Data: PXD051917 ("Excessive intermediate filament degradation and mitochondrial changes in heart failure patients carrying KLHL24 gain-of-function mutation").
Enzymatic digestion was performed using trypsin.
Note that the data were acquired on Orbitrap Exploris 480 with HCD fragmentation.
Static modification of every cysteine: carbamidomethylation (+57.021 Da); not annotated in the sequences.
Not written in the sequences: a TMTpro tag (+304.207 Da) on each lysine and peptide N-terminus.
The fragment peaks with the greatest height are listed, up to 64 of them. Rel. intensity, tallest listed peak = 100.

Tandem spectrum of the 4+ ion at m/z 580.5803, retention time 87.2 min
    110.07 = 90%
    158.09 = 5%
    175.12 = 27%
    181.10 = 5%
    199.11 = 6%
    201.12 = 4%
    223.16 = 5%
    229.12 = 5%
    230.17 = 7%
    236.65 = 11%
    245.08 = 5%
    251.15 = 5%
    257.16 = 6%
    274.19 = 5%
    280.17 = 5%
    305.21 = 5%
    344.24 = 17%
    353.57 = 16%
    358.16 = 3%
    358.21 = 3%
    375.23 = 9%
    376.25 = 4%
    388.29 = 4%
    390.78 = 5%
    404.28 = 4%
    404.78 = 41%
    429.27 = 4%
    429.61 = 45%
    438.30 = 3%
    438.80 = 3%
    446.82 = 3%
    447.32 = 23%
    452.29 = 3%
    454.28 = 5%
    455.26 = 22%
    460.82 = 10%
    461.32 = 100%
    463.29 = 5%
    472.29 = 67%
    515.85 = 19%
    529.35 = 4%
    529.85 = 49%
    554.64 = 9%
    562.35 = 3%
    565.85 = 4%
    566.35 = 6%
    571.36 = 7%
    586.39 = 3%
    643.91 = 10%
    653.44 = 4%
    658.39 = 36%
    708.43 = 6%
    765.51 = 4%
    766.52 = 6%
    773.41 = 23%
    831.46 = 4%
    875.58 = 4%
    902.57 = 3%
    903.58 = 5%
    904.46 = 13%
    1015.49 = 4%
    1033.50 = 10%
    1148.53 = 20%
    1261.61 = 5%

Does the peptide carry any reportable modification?
None to report.

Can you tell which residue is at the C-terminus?
Arginine (R).

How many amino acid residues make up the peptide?
15 amino acid residues.

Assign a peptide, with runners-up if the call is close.
AKLHIDEMDSVPTVR (0.99)

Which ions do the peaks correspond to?
y1 +R 175.12 | y2 +V 274.19 | y3 +T 375.23 | y4 +P 472.29 | y4²⁺ 236.65 | y5 +V 571.36 | y6 +S 658.39 | y7 +D 773.41 | y8 +M 904.46 | y9 +E 1033.50 | y10 +D 1148.53 | y11 +I 1261.61 | b1 +A 376.25 | b2²⁺ +K 404.78 | b3²⁺ +L 461.32 | b4²⁺ +H 529.85 | b4³⁺ 353.57 | b5²⁺ +I 586.39 | b6²⁺ +D 643.91 | b6³⁺ 429.61 | b7²⁺ +E 708.43 | b9²⁺ +MD 831.46 | b9³⁺ 554.64 | y1-NH3 158.09 | y2-NH3 257.16 | y3-NH3 358.21 | y4-H2O 454.28 | y4-NH3 455.26 | y9-H2O 1015.49 | int(PT-H2O) 181.10 | int(PT) 199.11 | int(TV) 201.12 | int(LH-CO) 223.16 | int(ID) 229.12 | int(DE) 245.08 | int(LH) 251.15 | int(IDE) 358.16 | imm(H) 110.07 | whole tag 305.21

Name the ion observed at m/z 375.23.
Ion y3 is the peak at m/z 375.23: the last 3 residues (TVR), charge 1+.

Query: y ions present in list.
y1, y2, y3, y4, y5, y6, y7, y8, y9, y10 and y11.

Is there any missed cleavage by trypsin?
The missed-cleavage count is 1, with no cut after K2.

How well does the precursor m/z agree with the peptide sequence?
Compared with the calculated m/z (580.5801), the error amounts to +0.3 ppm.